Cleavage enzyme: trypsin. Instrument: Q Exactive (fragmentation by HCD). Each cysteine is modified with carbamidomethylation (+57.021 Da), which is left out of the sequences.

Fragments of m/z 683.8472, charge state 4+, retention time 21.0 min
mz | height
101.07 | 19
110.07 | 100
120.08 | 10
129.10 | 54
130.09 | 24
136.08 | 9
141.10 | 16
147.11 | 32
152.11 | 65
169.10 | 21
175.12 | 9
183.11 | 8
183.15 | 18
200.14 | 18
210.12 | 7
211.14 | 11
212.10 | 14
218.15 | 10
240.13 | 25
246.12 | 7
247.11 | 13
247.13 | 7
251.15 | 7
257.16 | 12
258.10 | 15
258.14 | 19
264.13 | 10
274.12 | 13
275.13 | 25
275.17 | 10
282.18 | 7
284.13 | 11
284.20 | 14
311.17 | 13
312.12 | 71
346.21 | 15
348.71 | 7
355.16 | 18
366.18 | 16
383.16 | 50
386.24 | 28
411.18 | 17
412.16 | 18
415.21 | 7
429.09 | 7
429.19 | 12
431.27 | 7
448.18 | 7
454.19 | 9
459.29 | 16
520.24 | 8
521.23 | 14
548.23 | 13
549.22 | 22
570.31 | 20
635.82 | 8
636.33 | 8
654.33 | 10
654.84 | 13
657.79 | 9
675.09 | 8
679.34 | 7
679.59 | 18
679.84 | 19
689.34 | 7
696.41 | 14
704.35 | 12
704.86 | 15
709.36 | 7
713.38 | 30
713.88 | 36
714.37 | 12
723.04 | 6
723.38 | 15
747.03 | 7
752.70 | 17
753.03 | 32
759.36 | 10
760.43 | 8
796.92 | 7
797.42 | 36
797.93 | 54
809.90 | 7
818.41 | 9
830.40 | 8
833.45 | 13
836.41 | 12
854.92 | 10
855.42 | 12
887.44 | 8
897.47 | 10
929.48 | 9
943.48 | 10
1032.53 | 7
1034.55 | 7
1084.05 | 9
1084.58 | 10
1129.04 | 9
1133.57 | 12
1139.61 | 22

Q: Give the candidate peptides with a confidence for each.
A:
1. QYHHPLAIHLDHHTK[Crotonyl]FDDIAQK 99%

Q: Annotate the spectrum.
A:
147.11: y1
275.17: y2
346.21: y3
459.29: y4
689.34: y6
836.41: y7
1032.53: y8
1133.57: y9
635.82: y10++
704.35: y11++
818.41: y13++
943.48: y15++
1084.05: y18++
723.04: y18+++
429.19: b3
129.10: y1-H2O
130.09: y1-NH3
257.16: y2-H2O
258.14: y2-NH3
809.90: y13-NH3++
274.12: b2-H2O
411.18: b3-H2O
412.16: b3-NH3
548.23: b4-H2O
549.22: b4-NH3
759.36: b6-NH3
830.40: b7-NH3
415.21: b7-H2O++
654.33: b11-H2O++
654.84: b11-NH3++
1129.04: b18-NH3++
101.07: a1
264.13: a2
679.34: prec-H2O++++
679.59: prec-NH3++++
282.18: internal PLA
110.07: H immonium
120.08: F immonium
136.08: Y immonium
636.33: y10++ iso1
679.84: prec-NH3++++ iso1
704.86: y11++ iso1
723.38: y18+++ iso1